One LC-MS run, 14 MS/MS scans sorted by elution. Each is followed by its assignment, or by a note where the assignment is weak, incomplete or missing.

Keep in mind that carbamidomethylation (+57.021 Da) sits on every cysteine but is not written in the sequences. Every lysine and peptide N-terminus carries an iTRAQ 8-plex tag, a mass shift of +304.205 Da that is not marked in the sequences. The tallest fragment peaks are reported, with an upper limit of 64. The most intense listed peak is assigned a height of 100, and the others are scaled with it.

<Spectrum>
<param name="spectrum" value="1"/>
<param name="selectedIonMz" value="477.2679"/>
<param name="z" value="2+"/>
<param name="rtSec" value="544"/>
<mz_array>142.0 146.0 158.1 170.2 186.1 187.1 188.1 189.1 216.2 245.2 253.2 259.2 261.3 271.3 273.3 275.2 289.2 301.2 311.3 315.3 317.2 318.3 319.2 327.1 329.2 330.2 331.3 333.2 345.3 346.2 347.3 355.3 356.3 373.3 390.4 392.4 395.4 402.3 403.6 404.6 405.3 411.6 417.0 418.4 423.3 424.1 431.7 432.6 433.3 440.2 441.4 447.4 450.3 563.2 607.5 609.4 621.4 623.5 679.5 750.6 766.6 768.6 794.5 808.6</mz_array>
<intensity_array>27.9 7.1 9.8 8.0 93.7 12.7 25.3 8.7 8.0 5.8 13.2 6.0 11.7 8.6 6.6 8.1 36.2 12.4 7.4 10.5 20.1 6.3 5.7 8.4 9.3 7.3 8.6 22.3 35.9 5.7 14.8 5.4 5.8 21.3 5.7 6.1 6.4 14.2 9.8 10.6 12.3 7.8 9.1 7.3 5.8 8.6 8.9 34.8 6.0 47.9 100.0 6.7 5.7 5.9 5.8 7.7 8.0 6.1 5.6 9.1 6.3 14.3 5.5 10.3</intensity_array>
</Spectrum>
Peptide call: unidentified

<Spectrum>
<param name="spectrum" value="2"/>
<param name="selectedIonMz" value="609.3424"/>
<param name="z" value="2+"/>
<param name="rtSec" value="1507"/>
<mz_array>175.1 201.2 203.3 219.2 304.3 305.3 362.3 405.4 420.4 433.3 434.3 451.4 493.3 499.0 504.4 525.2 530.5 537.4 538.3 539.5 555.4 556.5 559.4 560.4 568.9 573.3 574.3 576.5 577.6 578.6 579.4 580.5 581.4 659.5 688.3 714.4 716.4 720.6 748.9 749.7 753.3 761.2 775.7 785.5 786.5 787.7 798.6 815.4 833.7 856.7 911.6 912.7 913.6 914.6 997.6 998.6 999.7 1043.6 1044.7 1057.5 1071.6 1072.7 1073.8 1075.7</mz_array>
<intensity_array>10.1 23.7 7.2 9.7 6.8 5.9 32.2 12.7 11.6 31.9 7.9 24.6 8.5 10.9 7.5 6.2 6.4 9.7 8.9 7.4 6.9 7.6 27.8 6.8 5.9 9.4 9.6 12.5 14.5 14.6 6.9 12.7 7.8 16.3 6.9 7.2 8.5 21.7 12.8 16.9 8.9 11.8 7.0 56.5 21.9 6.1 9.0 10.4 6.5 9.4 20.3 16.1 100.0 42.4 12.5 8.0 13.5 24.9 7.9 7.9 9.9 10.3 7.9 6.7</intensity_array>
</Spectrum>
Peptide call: GAPEGVIDR
P(correct): 99%
Molecular formula: C45[13C]7H88N15[15N]O17
Cleavages seen: 7 of 8
Fragment matches: [(175.1, "y1"), (362.3, "b1"), (405.4, "a2"), (433.3, "b2"), (434.3, "b2 isotope"), (530.5, "b3"), (559.4, "y5"), (560.4, "y5 isotope"), (659.5, "b4"), (716.4, "b5"), (785.5, "y7"), (786.5, "y7 isotope"), (815.4, "b6"), (1043.6, "b8"), (1044.7, "b8 isotope")]

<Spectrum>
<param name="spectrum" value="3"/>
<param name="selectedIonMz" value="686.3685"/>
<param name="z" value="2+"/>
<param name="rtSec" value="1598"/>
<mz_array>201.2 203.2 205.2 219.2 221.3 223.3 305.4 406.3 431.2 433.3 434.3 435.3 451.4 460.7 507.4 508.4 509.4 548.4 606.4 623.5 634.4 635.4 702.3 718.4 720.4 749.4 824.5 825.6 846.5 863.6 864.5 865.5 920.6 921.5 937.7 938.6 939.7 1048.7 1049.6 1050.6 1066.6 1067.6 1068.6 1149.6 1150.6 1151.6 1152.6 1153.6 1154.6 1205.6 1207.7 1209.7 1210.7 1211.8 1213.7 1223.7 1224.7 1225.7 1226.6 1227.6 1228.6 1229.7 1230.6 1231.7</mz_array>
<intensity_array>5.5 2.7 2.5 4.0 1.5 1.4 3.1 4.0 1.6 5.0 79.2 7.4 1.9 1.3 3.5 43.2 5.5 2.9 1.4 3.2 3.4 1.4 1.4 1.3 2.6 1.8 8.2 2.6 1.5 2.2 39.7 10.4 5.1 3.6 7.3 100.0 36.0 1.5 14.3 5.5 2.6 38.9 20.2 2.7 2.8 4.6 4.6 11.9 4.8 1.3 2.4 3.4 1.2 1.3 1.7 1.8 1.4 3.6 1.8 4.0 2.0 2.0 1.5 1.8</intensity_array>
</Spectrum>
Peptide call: QNSDDGK
P(correct): 70%
Other contenders: something unlisted 30%
Fragment matches: [(434.3, "y1-NH3"), (435.3, "y1-NH3 isotope"), (451.4, "y1"), (508.4, "y2"), (509.4, "y2 isotope"), (623.5, "y3"), (634.4, "b3"), (635.4, "b3 isotope"), (720.4, "y4-H2O"), (864.5, "b5"), (865.5, "b5 isotope")]

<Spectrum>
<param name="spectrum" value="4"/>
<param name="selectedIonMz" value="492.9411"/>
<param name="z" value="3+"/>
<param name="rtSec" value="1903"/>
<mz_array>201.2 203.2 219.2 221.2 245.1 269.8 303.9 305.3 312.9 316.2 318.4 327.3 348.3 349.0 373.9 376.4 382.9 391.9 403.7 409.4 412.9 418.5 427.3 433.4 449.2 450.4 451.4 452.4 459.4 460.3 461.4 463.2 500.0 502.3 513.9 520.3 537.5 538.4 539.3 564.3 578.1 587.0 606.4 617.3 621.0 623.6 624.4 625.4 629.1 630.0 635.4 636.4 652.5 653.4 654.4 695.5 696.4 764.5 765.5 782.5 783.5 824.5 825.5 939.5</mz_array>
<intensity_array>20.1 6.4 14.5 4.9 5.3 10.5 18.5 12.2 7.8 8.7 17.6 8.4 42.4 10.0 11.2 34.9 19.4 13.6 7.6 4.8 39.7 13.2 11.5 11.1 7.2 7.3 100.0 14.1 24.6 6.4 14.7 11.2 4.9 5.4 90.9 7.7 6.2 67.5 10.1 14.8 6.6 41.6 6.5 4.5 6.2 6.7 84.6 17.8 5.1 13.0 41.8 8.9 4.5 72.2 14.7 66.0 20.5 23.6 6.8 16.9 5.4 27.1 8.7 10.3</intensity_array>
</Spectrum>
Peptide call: ATFAEDSK
P(correct): 99%
Molecular formula: C51[13C]14H105N15[15N]2O21
Cleavages seen: 6 of 7
Fragment matches: [(269.8, "y2²⁺"), (327.3, "y3²⁺"), (348.3, "b4²⁺ or a1"), (376.4, "b1"), (382.9, "y4-H2O²⁺"), (391.9, "y4²⁺"), (412.9, "b5²⁺"), (418.5, "y5-H2O²⁺"), (427.3, "y5²⁺"), (433.4, "y1-H2O"), (451.4, "y1"), (452.4, "y1 isotope"), (459.4, "b2-H2O"), (460.3, "b2-H2O isotope"), (461.4, "b6-H2O²⁺"), (513.9, "b7²⁺"), (520.3, "y2-H2O"), (538.4, "y2"), (539.3, "y2 isotope"), (606.4, "b3-H2O"), (624.4, "b3"), (625.4, "b3 isotope"), (635.4, "y3-H2O"), (653.4, "y3"), (654.4, "y3 isotope"), (695.5, "b4"), (696.4, "b4 isotope"), (764.5, "y4-H2O"), (782.5, "y4"), (783.5, "y4 isotope"), (824.5, "b5"), (825.5, "b5 isotope"), (939.5, "b6")]

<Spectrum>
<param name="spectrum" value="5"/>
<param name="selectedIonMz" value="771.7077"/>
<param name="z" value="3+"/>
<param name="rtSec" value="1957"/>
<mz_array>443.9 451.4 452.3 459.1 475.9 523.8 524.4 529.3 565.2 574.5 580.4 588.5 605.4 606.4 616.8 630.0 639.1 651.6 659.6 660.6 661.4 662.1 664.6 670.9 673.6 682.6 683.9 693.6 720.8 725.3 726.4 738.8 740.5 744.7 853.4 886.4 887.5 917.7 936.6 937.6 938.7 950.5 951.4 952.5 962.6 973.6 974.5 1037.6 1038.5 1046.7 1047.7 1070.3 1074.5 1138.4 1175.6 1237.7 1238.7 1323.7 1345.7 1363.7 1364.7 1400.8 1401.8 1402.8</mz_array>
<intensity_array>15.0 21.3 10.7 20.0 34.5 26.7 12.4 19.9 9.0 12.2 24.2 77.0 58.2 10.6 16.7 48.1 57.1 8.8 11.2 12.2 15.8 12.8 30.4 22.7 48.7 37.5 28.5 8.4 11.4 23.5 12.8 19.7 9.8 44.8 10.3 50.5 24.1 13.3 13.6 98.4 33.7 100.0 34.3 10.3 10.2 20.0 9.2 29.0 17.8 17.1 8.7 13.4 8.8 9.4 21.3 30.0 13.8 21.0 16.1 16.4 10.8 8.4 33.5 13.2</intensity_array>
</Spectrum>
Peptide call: RILTEEETSPQCQM(ox)DR
P(correct): 99%
Molecular formula: C86[13C]7H157N28[15N]O35S2
Cleavages seen: 10 of 15
Fragment matches: [(475.9, "y7²⁺"), (523.8, "b6²⁺"), (565.2, "y4"), (574.5, "b2"), (588.5, "b7²⁺"), (630.0, "b8-H2O²⁺"), (639.1, "b8²⁺"), (659.6, "a3"), (673.6, "b9-H2O²⁺"), (682.6, "b9²⁺"), (725.3, "y5"), (726.4, "y5 isotope"), (853.4, "y6"), (917.7, "b5"), (950.5, "y7"), (951.4, "y7 isotope"), (1037.6, "y8"), (1038.5, "y8 isotope"), (1046.7, "b6"), (1047.7, "b6 isotope"), (1070.3, "b15²⁺"), (1138.4, "y9"), (1175.6, "b7"), (1363.7, "b9"), (1364.7, "b9 isotope")]

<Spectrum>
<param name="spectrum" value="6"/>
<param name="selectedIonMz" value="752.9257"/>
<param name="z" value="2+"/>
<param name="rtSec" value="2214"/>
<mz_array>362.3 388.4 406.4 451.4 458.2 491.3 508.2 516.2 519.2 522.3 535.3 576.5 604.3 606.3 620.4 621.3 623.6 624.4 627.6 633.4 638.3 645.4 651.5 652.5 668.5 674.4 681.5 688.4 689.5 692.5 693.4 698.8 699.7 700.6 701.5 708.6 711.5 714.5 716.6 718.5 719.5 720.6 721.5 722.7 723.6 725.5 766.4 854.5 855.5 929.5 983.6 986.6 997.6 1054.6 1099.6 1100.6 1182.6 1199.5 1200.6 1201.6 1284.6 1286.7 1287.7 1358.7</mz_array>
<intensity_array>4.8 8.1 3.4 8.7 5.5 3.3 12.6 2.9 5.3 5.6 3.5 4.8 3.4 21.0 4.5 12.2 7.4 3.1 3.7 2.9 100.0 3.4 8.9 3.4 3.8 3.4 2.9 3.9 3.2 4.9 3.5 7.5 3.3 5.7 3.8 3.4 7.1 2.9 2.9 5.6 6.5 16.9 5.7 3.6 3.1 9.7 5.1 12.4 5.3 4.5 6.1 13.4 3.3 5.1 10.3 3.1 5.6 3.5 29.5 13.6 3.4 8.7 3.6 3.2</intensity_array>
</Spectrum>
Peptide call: TLGYDEAK
P(correct): 99%
Molecular formula: C53[13C]14H109N15[15N]2O21
Cleavages seen: 7 of 7
Fragment matches: [(406.4, "b1"), (451.4, "y1"), (491.3, "a2"), (522.3, "y2"), (576.5, "b3"), (633.4, "y3-H2O"), (651.5, "y3"), (652.5, "y3 isotope"), (711.5, "a4"), (766.4, "y4"), (854.5, "b5"), (855.5, "b5 isotope"), (929.5, "y5"), (983.6, "b6"), (986.6, "y6"), (1054.6, "b7"), (1099.6, "y7"), (1100.6, "y7 isotope")]

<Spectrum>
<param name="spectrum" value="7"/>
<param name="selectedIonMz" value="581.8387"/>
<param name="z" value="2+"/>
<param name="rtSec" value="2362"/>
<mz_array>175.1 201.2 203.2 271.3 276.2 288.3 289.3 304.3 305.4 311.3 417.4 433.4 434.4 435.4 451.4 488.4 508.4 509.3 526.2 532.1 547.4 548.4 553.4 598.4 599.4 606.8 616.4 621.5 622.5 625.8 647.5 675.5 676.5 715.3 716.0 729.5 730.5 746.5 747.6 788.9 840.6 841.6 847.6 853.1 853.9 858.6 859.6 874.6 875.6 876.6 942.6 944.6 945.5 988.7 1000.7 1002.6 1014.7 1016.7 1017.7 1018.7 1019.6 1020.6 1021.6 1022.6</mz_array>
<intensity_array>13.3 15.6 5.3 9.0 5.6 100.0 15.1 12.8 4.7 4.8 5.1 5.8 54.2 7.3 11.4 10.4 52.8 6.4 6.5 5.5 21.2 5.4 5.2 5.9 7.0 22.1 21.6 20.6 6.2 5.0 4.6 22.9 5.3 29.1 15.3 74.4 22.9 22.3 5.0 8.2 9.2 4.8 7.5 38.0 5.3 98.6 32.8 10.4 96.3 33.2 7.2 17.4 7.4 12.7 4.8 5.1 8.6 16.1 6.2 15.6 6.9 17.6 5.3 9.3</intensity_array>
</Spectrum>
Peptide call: ELQAEIR
P(correct): 30%
Other contenders: ELQAELR 30%; EIQAEIR 30%; something unlisted 10%
Fragment matches for the first candidate: [(175.1, "y1"), (271.3, "y2-NH3"), (288.3, "y2"), (417.4, "y3"), (434.4, "b1"), (435.4, "b1 isotope"), (488.4, "y4"), (547.4, "b2"), (548.4, "b2 isotope"), (598.4, "y5-H2O"), (599.4, "y5-NH3"), (616.4, "y5"), (647.5, "a3"), (675.5, "b3"), (676.5, "b3 isotope"), (729.5, "y6"), (730.5, "y6 isotope"), (746.5, "b4"), (747.6, "b4 isotope"), (847.6, "a5"), (875.6, "b5"), (876.6, "b5 isotope"), (988.7, "b6")]

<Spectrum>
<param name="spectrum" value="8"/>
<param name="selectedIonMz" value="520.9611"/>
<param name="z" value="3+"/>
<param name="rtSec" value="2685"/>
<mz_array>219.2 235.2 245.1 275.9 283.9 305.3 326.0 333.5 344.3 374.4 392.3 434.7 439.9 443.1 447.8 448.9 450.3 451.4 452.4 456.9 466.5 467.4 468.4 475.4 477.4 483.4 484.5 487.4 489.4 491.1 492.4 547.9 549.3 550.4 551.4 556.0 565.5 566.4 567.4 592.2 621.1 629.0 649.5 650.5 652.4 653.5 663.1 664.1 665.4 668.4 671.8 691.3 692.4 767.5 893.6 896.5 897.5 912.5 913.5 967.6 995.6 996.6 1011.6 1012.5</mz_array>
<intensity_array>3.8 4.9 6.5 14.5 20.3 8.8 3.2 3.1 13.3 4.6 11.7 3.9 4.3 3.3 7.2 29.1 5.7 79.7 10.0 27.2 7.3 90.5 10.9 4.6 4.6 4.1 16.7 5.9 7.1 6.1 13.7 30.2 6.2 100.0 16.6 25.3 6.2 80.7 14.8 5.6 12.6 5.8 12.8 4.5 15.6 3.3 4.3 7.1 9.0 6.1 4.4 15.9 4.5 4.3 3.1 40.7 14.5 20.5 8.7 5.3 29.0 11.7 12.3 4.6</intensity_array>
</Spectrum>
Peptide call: EYNWNVK
P(correct): 25%
Other contenders: EDTLM(ox)TVK 10%; something unlisted 65%
Fragment matches for the first candidate: [(275.9, "y2²⁺"), (451.4, "y1"), (452.4, "y1 isotope"), (550.4, "y2"), (551.4, "y2 isotope"), (556.0, "b6²⁺"), (1011.6, "b5"), (1012.5, "b5 isotope")]

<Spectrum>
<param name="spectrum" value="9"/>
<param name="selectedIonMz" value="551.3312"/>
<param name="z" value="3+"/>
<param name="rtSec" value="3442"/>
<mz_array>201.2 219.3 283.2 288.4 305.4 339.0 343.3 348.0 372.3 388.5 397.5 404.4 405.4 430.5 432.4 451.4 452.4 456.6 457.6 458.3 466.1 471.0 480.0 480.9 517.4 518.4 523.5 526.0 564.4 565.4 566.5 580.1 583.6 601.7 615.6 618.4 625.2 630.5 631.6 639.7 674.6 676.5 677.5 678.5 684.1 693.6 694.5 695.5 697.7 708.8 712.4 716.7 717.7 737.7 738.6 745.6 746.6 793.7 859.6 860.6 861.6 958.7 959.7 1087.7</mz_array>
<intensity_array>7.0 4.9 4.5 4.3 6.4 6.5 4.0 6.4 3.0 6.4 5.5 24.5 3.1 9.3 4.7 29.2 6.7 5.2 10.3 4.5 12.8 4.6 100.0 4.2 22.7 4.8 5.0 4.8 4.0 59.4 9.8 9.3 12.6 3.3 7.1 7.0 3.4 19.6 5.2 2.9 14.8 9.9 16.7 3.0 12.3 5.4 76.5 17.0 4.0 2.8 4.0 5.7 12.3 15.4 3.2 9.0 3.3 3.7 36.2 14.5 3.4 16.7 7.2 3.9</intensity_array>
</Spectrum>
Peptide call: VLLDNVENK
P(correct): 99%
Molecular formula: C59[13C]14H126N18[15N]2O22
Cleavages seen: 8 of 8
Fragment matches: [(348.0, "y3²⁺"), (397.5, "y4²⁺"), (404.4, "b1"), (405.4, "b1 isotope"), (430.5, "b5²⁺"), (451.4, "y1"), (452.4, "y1 isotope"), (480.0, "b6²⁺"), (517.4, "b2"), (518.4, "b2 isotope"), (565.4, "y2"), (566.5, "y2 isotope"), (625.2, "y8²⁺"), (630.5, "b3"), (631.6, "b3 isotope"), (676.5, "y3-H2O"), (677.5, "y3-NH3"), (678.5, "y3-NH3 isotope"), (694.5, "y3"), (695.5, "y3 isotope"), (745.6, "b4"), (746.6, "b4 isotope"), (793.7, "y4"), (859.6, "b5"), (860.6, "b5 isotope"), (958.7, "b6"), (959.7, "b6 isotope"), (1087.7, "b7")]

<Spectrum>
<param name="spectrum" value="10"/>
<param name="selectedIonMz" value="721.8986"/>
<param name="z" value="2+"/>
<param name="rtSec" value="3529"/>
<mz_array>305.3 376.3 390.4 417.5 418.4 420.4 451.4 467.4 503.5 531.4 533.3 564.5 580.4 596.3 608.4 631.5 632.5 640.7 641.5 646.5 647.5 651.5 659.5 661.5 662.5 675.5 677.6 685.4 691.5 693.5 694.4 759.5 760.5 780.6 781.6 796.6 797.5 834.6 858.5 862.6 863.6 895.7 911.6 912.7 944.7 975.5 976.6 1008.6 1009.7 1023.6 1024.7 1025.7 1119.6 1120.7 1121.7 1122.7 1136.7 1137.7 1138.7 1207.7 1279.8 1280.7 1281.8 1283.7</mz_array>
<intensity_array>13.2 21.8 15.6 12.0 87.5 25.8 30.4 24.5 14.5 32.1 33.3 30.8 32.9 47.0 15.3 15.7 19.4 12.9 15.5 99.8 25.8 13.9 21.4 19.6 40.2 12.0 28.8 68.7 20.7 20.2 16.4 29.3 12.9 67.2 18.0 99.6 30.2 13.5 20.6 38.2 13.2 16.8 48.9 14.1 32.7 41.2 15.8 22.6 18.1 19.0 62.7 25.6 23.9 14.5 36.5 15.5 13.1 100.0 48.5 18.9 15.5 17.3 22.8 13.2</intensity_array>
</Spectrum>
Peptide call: QCRIYELR at M+1
P(correct): 20%
Other contenders: NLEHLVEER 10%; something unlisted 70%
Fragment matches for the first candidate: [(417.5, "y3"), (580.4, "y4"), (675.5, "y5-H2O"), (693.5, "y5"), (862.6, "b4"), (863.6, "b4 isotope"), (1008.6, "b5-NH3"), (1136.7, "b6-H2O")]

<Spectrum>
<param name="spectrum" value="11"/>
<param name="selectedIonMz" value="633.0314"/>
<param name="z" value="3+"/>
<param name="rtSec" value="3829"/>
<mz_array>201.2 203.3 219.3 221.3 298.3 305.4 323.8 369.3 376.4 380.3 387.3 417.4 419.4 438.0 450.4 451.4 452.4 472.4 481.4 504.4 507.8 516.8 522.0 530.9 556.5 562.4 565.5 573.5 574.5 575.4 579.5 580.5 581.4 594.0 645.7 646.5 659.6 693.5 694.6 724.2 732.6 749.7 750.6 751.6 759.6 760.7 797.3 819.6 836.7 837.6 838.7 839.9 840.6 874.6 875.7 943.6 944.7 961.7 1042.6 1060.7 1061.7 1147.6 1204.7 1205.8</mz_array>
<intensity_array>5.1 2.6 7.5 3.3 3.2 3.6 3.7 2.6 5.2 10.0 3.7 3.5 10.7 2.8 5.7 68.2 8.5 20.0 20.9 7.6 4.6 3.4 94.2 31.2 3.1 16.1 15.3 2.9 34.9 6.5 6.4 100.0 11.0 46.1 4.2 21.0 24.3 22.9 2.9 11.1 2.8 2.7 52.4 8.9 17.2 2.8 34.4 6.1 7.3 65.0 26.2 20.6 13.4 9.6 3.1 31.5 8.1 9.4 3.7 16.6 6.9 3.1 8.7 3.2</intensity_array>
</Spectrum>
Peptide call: AQAALDSVSGLEK
P(correct): 99%
Molecular formula: C68[13C]14H141N21[15N]2O27
Cleavages seen: 11 of 12
Fragment matches: [(376.4, "b1"), (380.3, "b5²⁺"), (419.4, "y5²⁺"), (438.0, "b6²⁺"), (451.4, "y1"), (452.4, "y1 isotope"), (472.4, "b7-H2O²⁺"), (481.4, "b7²⁺"), (504.4, "b2"), (522.0, "b8-H2O²⁺"), (530.9, "b8²⁺"), (562.4, "y2-H2O"), (565.5, "b9-H2O²⁺"), (574.5, "b9²⁺"), (580.5, "y2"), (581.4, "y2 isotope"), (594.0, "b10-H2O²⁺"), (646.5, "b4"), (659.6, "b11²⁺"), (693.5, "y3"), (694.6, "y3 isotope"), (724.2, "b12²⁺"), (732.6, "y4-H2O"), (750.6, "y4"), (751.6, "y4 isotope"), (759.6, "b5"), (760.7, "b5 isotope"), (819.6, "y5-H2O"), (837.6, "y5"), (838.7, "y5 isotope"), (874.6, "b6"), (875.7, "b6 isotope"), (943.6, "b7-H2O"), (944.7, "b7-H2O isotope"), (961.7, "b7"), (1042.6, "b8-H2O"), (1060.7, "b8"), (1061.7, "b8 isotope"), (1147.6, "b9"), (1204.7, "b10"), (1205.8, "b10 isotope")]

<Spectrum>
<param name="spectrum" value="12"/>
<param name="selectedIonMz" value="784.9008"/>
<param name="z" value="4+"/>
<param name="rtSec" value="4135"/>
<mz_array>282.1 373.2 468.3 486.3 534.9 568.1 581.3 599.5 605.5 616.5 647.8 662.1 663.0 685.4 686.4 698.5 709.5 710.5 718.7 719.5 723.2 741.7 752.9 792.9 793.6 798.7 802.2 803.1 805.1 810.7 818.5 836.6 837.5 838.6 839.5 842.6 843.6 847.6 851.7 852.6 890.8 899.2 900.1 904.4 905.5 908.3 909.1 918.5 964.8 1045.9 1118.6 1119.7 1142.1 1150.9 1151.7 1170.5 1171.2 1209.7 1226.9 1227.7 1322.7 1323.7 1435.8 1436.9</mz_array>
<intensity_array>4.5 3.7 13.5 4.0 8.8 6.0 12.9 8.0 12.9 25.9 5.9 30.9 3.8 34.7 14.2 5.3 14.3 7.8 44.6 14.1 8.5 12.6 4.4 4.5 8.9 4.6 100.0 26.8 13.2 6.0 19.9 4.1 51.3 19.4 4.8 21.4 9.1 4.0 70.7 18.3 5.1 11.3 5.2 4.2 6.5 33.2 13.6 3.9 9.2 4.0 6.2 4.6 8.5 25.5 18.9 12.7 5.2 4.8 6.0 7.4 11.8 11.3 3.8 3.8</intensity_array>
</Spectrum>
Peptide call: YLQQPDCLLVGTNM(ox)DNRLPLENGR
P(correct): 99%
Molecular formula: C126[13C]7H218N39[15N]O43S2
Cleavages seen: 11 of 23
Fragment matches: [(468.3, "b1"), (534.9, "y9²⁺ or y14³⁺"), (581.3, "b2"), (662.1, "b8²⁺"), (685.4, "y6"), (686.4, "y6 isotope"), (709.5, "b3"), (710.5, "b3 isotope"), (718.7, "b9²⁺"), (723.2, "y12²⁺"), (792.9, "y14-H2O²⁺"), (802.2, "y14²⁺"), (837.5, "b4"), (838.6, "b4 isotope"), (842.6, "y15-H2O²⁺"), (851.7, "y15²⁺"), (899.2, "y16-H2O²⁺"), (908.3, "y16²⁺"), (964.8, "y17²⁺"), (1150.9, "y20²⁺"), (1170.5, "b17²⁺"), (1209.7, "b7"), (1226.9, "b18²⁺"), (1322.7, "b8"), (1323.7, "b8 isotope"), (1435.8, "b9"), (1436.9, "b9 isotope")]

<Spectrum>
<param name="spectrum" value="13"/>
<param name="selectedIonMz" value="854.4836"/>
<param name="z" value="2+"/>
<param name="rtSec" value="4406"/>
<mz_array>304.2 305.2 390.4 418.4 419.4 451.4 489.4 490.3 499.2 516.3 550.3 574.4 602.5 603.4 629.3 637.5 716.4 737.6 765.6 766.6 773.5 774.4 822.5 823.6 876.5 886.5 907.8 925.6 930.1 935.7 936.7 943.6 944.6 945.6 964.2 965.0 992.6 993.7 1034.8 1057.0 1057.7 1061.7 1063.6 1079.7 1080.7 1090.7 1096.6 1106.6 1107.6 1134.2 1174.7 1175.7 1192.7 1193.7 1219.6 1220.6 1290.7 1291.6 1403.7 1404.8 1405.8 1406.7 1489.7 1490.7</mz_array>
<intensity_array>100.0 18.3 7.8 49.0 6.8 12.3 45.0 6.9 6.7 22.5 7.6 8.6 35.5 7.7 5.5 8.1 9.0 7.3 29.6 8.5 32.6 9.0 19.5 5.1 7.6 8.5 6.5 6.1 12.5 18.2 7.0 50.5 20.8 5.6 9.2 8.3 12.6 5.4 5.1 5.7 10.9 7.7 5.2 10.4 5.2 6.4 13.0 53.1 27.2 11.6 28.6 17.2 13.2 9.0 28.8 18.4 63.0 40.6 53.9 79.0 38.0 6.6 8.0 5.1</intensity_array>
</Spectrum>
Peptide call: LALYGLGSIPDER
P(correct): 99%
Molecular formula: C70[13C]7H126N19[15N]O23
Cleavages seen: 10 of 12
Fragment matches: [(304.2, "y2"), (390.4, "a1"), (418.4, "b1"), (489.4, "b2"), (490.3, "b2 isotope"), (499.2, "y4-NH3"), (516.3, "y4"), (574.4, "a3"), (602.5, "b3"), (603.4, "b3 isotope"), (629.3, "y5"), (716.4, "y6"), (737.6, "a4"), (765.6, "b4"), (766.6, "b4 isotope"), (773.5, "y7"), (774.4, "y7 isotope"), (822.5, "b5"), (823.6, "b5 isotope"), (886.5, "y8"), (925.6, "y9-H2O"), (935.7, "b6"), (936.7, "b6 isotope"), (943.6, "y9"), (944.6, "y9 isotope"), (992.6, "b7"), (993.7, "b7 isotope"), (1061.7, "b8-H2O"), (1079.7, "b8"), (1080.7, "b8 isotope"), (1106.6, "y10"), (1107.6, "y10 isotope"), (1174.7, "b9-H2O"), (1175.7, "b9-H2O isotope"), (1192.7, "b9"), (1193.7, "b9 isotope"), (1219.6, "y11"), (1220.6, "y11 isotope"), (1290.7, "y12"), (1291.6, "y12 isotope"), (1404.8, "b11"), (1405.8, "b11 isotope")]

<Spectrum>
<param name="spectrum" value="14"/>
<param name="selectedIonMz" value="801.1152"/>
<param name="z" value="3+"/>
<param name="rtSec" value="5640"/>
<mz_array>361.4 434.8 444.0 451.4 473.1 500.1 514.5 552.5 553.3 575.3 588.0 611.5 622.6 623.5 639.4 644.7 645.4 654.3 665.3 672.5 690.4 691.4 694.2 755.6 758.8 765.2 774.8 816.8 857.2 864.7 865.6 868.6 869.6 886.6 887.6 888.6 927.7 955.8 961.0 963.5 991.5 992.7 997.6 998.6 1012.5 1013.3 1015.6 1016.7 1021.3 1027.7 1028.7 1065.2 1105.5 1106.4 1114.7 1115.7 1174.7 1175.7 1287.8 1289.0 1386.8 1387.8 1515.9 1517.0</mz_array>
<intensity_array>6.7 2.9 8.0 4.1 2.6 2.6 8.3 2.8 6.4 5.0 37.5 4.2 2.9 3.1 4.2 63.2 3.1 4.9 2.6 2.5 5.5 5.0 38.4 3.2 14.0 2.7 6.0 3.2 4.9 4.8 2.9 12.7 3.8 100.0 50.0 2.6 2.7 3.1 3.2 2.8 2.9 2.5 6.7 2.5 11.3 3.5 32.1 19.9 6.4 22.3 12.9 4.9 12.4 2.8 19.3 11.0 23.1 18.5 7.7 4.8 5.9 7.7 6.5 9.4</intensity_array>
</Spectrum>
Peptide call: TFTPLYFLVEPVDTLSVR
P(correct): 99%
Molecular formula: C107[13C]7H177N24[15N]O31
Cleavages seen: 11 of 17
Fragment matches: [(361.4, "y3"), (514.5, "b6²⁺"), (553.3, "b2"), (575.3, "y5"), (588.0, "b7²⁺"), (644.7, "b8²⁺"), (654.3, "b3"), (672.5, "y6-H2O"), (690.4, "y6"), (694.2, "b9²⁺"), (758.8, "b10²⁺"), (864.7, "b5"), (868.6, "y8-H2O"), (886.6, "y8"), (887.6, "y8 isotope"), (997.6, "y9-H2O"), (1012.5, "b15-H2O²⁺ or b15-NH3²⁺"), (1015.6, "y9"), (1016.7, "y9 isotope"), (1021.3, "b15²⁺"), (1027.7, "b6"), (1028.7, "b6 isotope"), (1105.5, "b17-H2O²⁺ or b17-NH3²⁺"), (1114.7, "y10"), (1115.7, "y10 isotope"), (1174.7, "b7"), (1175.7, "b7 isotope"), (1287.8, "b8"), (1386.8, "b9"), (1515.9, "b10")]

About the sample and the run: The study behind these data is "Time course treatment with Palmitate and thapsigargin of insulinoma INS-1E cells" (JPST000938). Origin (species): Rattus rattus. Recorded for this sample: material: INS-1E insulinoma cells; strain: INS-1E. Enzyme used for proteolysis: trypsin. The spectra come from LTQ Orbitrap Velos, and fragmentation was by CID. Fragment m/z values are accurate only to about 0.5.